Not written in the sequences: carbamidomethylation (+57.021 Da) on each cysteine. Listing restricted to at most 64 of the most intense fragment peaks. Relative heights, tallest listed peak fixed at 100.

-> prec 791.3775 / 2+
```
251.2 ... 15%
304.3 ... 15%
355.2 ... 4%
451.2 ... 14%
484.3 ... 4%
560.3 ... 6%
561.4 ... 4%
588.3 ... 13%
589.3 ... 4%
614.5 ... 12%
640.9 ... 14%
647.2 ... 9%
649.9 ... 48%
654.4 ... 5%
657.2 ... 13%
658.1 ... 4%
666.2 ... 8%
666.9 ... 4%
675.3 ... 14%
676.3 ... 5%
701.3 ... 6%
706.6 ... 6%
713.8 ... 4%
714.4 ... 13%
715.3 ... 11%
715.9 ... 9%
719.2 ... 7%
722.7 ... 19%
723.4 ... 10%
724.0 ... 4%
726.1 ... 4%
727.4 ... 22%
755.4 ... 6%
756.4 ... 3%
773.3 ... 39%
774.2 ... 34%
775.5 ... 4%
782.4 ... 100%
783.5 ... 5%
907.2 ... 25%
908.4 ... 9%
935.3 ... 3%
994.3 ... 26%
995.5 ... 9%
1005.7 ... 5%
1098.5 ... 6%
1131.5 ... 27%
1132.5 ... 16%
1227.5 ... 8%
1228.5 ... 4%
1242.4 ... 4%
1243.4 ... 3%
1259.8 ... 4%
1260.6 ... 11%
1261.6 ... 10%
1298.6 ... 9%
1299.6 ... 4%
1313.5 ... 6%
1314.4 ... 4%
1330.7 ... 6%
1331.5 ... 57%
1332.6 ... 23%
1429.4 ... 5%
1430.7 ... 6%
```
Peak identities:
  355.2 y3
  484.3 y4
  647.2 y5
  1131.5 y9
  1260.6 y10
  1331.5 y11
  666.2 y11^2
  722.7 y12^2
  251.2 b2
  451.2 b4
  588.3 b5
  675.3 b6
  1098.5 b9
  1227.5 b10
  614.5 b10^2
  1298.6 b11
  649.9 b11^2
  1313.5 y11-18
  304.3 b3-18
  657.2 b6-18
  755.4 b7-17
  560.3 a5
  782.4 p-18^2
  589.3 b5 iso1
  658.1 b6-18 iso1
  676.3 b6 iso1
  756.4 b7-17 iso1
  1132.5 y9 iso1
  1228.5 b10 iso1
  1261.6 y10 iso1
  1299.6 b11 iso1
  1314.4 y11-18 iso1
  1332.6 y11 iso1
Peptide matches:
1) HLAEHSPYYEAMK[+6.0201], 0.99
Calculated mass: 1580.7389 Da
Error: +1.0 ppm
Matched intensity: 62%
Cleavages seen: 10 of 12
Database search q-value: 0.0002
From protein: Heat shock protein 75 kDa, mitochondrial (Trap1, Q9CQN1)
Taxon: Mus musculus
Neutral mass: 1580.740 Da
Order not shown by the fragments: P7-Y8, M12-K13

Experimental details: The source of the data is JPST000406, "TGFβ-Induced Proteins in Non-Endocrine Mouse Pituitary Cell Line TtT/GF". The biological source of the sample is Mus musculus. Conditions of this sample: strain: TtT/GF; material: cultured cells; silac mix: vehicle (light) and SB431542 TGFβ receptor I inhibitor (heavy); fraction: fraction 10. Proteolysis was carried out with trypsin. The experiment used LTQ Orbitrap as its mass spectrometer. Expect fragment mass errors of up to 0.5 m/z.